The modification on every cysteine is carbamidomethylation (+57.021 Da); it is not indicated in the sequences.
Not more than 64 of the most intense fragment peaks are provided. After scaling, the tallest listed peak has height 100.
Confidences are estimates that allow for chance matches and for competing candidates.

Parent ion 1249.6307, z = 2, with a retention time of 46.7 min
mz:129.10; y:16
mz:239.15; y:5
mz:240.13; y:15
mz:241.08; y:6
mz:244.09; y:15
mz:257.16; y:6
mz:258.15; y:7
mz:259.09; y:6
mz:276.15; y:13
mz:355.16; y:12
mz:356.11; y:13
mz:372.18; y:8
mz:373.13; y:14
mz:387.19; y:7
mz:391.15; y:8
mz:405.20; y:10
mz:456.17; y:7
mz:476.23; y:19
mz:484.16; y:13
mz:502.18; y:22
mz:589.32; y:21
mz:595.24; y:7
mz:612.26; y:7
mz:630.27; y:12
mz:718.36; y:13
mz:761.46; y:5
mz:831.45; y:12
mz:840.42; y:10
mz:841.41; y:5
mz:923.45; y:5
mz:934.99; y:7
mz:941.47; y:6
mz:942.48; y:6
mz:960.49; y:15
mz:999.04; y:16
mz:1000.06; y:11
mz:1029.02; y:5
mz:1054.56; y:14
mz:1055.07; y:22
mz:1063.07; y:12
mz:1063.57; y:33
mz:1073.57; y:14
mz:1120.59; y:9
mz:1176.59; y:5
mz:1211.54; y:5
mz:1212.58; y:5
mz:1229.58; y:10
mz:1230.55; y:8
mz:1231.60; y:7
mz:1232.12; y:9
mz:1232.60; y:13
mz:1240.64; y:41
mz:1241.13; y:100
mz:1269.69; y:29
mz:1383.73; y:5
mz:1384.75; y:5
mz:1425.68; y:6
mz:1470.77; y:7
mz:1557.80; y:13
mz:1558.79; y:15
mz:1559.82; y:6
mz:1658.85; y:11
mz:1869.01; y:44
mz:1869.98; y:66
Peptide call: EEDQKPLTSSNPVLELELAEEK - 0.99
Molecular formula: C107H176N26O42
Calculated monoisotopic mass: 2497.2435 Da
Bond coverage: 18 of 21
Observed mass: 2497.247 Da
Residues whose order the peaks leave open: P6-L7, P12-V13
Interpreted peaks: y(2) at 276.15, y(3) at 405.20, y(4) at 476.23, y(5) at 589.32, y(6) at 718.36, y(7) at 831.45, y(8) at 960.49, y(9) at 1073.57, y(11) at 1269.69, y(12) at 1383.73, y(13) at 1470.77, y(14) at 1557.80, y(15) at 1658.85, y(17) at 1869.01, y(17) 2+ at 934.99, y(18) 2+ at 999.04, y(19) 2+ at 1063.07, y(20) 2+ at 1120.59, b(2) at 259.09, b(4) at 502.18, b(5) at 630.27, b(7) at 840.42, b(8) at 941.47, b(11) at 1229.58, b(13) at 1425.68, b(21) 2+ at 1176.59, y(1)-H2O at 129.10, y(2)-H2O at 258.15, y(3)-H2O at 387.19, y(8)-H2O at 942.48, y(19)-NH3 2+ at 1054.56, b(2)-H2O at 241.08, b(3)-H2O at 356.11, b(4)-H2O at 484.16, b(5)-H2O at 612.26, b(8)-H2O at 923.45, b(11)-H2O at 1211.54, p-H2O 2+ at 1240.64, p-NH3 2+ at 1241.13, internal DQ at 244.09, internal EDQ at 373.13, y(14) 13C at 1558.79

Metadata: MS/MS fragmentation: HCD. Sample: chemically synthesised peptides.